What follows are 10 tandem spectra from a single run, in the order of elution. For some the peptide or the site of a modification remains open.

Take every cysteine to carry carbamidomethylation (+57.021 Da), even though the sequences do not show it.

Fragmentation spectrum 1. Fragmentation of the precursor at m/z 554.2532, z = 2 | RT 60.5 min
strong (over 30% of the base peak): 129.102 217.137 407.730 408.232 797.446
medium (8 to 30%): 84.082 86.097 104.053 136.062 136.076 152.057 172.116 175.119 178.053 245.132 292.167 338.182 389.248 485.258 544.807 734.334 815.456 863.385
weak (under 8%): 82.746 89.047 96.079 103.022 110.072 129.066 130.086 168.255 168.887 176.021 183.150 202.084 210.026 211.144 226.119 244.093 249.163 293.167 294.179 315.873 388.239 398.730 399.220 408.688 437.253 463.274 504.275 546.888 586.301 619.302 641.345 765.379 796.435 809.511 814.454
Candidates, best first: {"MLEDN(deam)DITR": "good"}
Bonds covered: 6 of 8
Order not shown by the fragments: M1-L2, I7-T8
Explained peaks:
217.137 a(2)
175.119 y(1)
863.385 y(7)
86.097 imm L/I
104.053 imm M
734.334 y(6)
245.132 b(2)
389.248 y(3)
504.275 y(4)
619.302 y(5)

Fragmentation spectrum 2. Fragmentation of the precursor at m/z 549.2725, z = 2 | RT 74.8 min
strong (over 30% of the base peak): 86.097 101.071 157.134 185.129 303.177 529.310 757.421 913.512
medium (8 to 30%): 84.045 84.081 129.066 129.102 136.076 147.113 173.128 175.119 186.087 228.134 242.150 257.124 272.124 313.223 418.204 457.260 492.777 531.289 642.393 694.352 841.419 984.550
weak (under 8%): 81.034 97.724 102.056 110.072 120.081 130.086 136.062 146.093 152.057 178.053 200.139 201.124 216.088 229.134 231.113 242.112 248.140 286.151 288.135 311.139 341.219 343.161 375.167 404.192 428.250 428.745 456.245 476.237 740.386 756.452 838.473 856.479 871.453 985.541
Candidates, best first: {"AGQFYIN(deam)QR": "firm"}
Bonds covered: 7 of 8
Order not shown by the fragments: A1-G2
Explained peaks:
86.097 imm L/I
303.177 y(2)
101.071 a(2)
694.352 y(5)
257.124 b(3)
841.419 y(6)
418.204 y(3)
129.066 b(2)
531.289 y(4)
186.087 internal-GQ
136.076 imm Y
84.045 imm Q-NH3
175.119 y(1)
404.192 b(4)
286.151 y(2)-NH3
120.081 imm F
311.139 internal-FY

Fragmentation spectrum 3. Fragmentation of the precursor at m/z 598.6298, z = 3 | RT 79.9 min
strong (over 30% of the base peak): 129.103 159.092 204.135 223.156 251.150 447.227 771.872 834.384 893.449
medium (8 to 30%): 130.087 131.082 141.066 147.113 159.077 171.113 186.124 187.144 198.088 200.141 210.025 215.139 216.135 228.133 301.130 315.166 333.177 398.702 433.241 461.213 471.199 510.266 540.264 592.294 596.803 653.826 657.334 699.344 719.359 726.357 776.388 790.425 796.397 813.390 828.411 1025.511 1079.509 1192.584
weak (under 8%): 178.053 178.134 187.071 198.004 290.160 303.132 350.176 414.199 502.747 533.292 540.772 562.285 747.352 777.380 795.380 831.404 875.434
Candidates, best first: {"HLTGTFSSKN(deam)GETVEGK isolated at M+1": "good"}
Bonds covered: 11 of 16
Order not shown by the fragments: T3-T5, G11-E12, T13-V14
Explained peaks:
129.103 y(1)-H2O
251.150 b(2)
223.156 a(2)
834.384 y(8)
204.135 y(2)
771.872 y(15)^2
719.359 y(7)
333.177 y(3)
147.113 y(1)
315.166 y(3)-H2O
130.087 y(1)-NH3
657.334 b(6)
828.411 y(16)^2
592.294 precursor-H2O^3
186.124 y(2)-H2O
813.390 b(8)-H2O
726.357 b(7)-H2O
510.266 b(5)
533.292 y(5)
831.404 b(8)
795.380 b(15)^2

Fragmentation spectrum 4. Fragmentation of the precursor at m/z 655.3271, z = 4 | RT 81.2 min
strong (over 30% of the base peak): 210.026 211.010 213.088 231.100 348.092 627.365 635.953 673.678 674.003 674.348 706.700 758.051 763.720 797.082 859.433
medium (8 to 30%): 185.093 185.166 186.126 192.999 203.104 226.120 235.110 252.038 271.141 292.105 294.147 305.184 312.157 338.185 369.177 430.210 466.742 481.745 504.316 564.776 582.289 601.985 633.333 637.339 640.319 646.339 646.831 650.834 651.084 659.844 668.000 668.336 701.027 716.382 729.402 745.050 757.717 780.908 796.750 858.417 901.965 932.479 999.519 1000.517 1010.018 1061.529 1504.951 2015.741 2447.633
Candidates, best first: {"AAGADFVKTSTGFAGGGATAEDVKLM(ox)K isolated at M+2": "tentative"}
Explained peaks:
294.147 y(2)
646.831 y(13)^2
271.141 b(4)
932.479 y(8)-NH3
466.742 y(8)-NH3^2

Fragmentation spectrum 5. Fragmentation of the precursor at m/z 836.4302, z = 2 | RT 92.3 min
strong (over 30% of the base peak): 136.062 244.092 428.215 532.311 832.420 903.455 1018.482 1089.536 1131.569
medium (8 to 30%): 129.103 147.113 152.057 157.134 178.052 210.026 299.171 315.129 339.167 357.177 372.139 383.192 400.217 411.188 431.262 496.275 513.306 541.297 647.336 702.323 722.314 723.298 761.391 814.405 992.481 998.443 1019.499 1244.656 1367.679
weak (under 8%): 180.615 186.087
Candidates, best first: {"LANEILDAANN(deam)TGGAVK": "firm"}
Bonds covered: 11 of 16
Order not shown by the fragments: L1-N3, G13-V16
Explained peaks:
1131.569 y(12)
428.215 b(4)
532.311 y(6)
1018.482 y(11)
244.092 internal-NE
903.455 y(10)
832.420 y(9)
647.336 y(7)
357.177 internal-NEI
1244.656 y(13)
513.306 a(5)
541.297 b(5)
761.391 y(8)
400.217 a(4)
411.188 b(4)-NH3
431.262 y(5)
339.167 internal-NEI-H2O
129.103 y(1)-H2O
315.129 internal-ANE
814.405 y(9)-H2O
299.171 b(3)
147.113 y(1)
157.134 a(2)
186.087 internal-AN

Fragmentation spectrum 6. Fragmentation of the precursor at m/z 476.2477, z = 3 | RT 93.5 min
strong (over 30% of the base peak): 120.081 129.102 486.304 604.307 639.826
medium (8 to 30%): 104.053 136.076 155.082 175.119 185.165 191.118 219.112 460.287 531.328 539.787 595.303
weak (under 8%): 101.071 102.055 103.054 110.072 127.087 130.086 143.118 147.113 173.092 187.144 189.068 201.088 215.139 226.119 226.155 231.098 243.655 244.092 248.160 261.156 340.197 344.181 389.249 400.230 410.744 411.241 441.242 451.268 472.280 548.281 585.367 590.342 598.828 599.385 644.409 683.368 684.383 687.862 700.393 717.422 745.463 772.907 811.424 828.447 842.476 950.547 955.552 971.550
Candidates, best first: {"FAEEENVRYLR isolated at M+1": "good"}
Bonds covered: 6 of 10
Order not shown by the fragments: N6-R8, Y9-L10
Explained peaks:
120.081 imm F
604.307 y(9)^2
639.826 y(10)^2
191.118 a(2)
175.119 y(1)
539.787 y(8)^2
595.303 y(9)-H2O^2
136.076 imm Y
219.112 b(2)
590.342 y(4)-NH3
102.055 imm E
410.744 y(6)^2
451.268 y(3)
173.092 internal-AE-CO
201.088 internal-AE
244.092 internal-EN

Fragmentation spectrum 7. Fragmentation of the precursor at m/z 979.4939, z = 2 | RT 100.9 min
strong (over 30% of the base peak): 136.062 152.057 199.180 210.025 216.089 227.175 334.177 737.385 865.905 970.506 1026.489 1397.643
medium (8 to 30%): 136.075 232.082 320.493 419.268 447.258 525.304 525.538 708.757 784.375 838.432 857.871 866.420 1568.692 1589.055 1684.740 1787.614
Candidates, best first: {"ILYGLNEQGMTPDKSYK isolated at M+1": "firm"}
Bonds covered: 8 of 16
Order not shown by the fragments: N6-Q8, G9-M10, P12-D13, K14-K17
Explained peaks:
1026.489 y(9)
1397.643 y(12)
737.385 y(6)
227.175 b(2)
199.180 a(2)
334.177 internal-LYG
865.905 y(15)^2
970.506 b(9)-H2O
447.258 b(4)
838.432 y(7)
525.304 y(4)
784.375 y(14)^2
419.268 a(4)
136.075 imm Y

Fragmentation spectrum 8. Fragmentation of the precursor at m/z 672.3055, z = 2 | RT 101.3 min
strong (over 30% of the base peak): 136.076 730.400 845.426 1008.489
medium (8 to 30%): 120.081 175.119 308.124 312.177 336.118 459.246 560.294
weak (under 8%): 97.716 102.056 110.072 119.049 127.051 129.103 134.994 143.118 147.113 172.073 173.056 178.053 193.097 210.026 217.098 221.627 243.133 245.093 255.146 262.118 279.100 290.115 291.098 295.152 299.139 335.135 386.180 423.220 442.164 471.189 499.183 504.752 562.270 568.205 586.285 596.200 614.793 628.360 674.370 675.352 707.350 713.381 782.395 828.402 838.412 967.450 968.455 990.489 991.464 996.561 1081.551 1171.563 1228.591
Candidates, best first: {"N(deam)GYYDGITFHR": "firm"}
Bonds covered: 9 of 10
Order not shown by the fragments: G6-I7
Explained peaks:
136.076 imm Y
845.426 y(7)
730.400 y(6)
1008.489 y(8)
560.294 y(4)
336.118 b(3)
175.119 y(1)
308.124 a(3)
312.177 y(2)
459.246 y(3)
120.081 imm F
471.189 a(4)
504.752 y(8)^2
173.056 b(2)
110.072 imm H
499.183 b(4)
828.402 y(7)-NH3
279.100 internal-YD
991.464 y(8)-NH3
442.164 internal-YYD
295.152 y(2)-NH3
990.489 y(8)-H2O
596.200 b(5)-H2O
586.285 y(9)^2
386.180 internal-TFH
713.381 y(6)-NH3
1228.591 y(10)
1171.563 y(9)
423.220 y(7)^2
614.793 y(10)^2

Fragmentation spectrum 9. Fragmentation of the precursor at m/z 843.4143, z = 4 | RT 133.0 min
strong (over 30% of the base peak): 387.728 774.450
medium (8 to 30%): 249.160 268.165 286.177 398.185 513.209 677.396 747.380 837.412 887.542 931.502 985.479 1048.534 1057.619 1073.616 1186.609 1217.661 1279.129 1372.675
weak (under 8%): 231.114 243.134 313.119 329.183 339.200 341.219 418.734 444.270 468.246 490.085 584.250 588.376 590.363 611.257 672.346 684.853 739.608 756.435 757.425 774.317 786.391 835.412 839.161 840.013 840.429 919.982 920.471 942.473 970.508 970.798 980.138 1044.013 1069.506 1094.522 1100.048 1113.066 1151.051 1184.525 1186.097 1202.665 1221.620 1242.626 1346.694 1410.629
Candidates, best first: {"VVSMPNWN(deam)AFEQQSEEYKESVIPSSVTKR": "fair", "VVSMPN(deam)WNAFEQQSEEYKESVIPSSVTKR": "speculative"}
Explained peaks (best match):
774.450 y(7)
387.728 y(7)^2
286.177 b(3)
268.165 b(3)-H2O
1279.129 y(22)^2
887.542 y(8)
985.479 y(25)^3
398.185 internal-PNW
677.396 y(6)
513.209 internal-PNWN(deam)
839.161 precursor-NH3^4
919.982 y(16)^2
590.363 y(5)
1186.097 y(20)^2
1221.620 y(21)^2
1202.665 y(11)
444.270 y(8)^2
756.435 y(7)-H2O
584.250 internal-PNWN(deam)A
757.425 y(7)-NH3
339.200 y(6)^2

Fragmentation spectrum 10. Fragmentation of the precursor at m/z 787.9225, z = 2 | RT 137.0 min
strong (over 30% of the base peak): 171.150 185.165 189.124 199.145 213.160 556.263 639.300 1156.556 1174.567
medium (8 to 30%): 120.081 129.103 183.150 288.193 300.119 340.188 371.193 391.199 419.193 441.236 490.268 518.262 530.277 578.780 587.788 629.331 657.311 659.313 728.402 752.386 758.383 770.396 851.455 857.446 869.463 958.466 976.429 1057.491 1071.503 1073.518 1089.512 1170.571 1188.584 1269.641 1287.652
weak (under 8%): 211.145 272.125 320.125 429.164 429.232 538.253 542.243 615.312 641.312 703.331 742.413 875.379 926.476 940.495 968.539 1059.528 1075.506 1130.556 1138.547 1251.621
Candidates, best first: {"VVGDFPIETDTIVIG": "firm"}
Bonds covered: 10 of 14
Specificity: one end was not made by the enzyme
Order not shown by the fragments: G3-D4, T9-D10, I14-G15
Explained peaks:
189.124 y(2)
1156.556 b(11)-H2O
1174.567 b(11)
171.150 a(2)
185.165 internal-IV-CO
199.145 b(2)
213.160 internal-IV
556.263 internal-PIETD
857.446 b(8)
518.262 b(5)
1287.652 b(12)
1269.641 b(12)-H2O
1073.518 b(10)
657.311 internal-PIETDT
728.402 b(7)
419.193 internal-VGDF
490.268 a(5)
340.188 internal-PIE
371.193 b(4)
120.081 imm F
441.236 internal-PIET
288.193 y(3)
183.150 internal-PI-CO
615.312 b(6)
320.125 internal-GDF
272.125 internal-VGD
211.145 internal-PI

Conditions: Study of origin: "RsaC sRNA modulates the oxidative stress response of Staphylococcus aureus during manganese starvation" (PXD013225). Organism(s): Staphylococcus aureus. The sample: material: cytoplasmic proteins; method: label-free nanoLC-MS/MS. Digest: trypsin.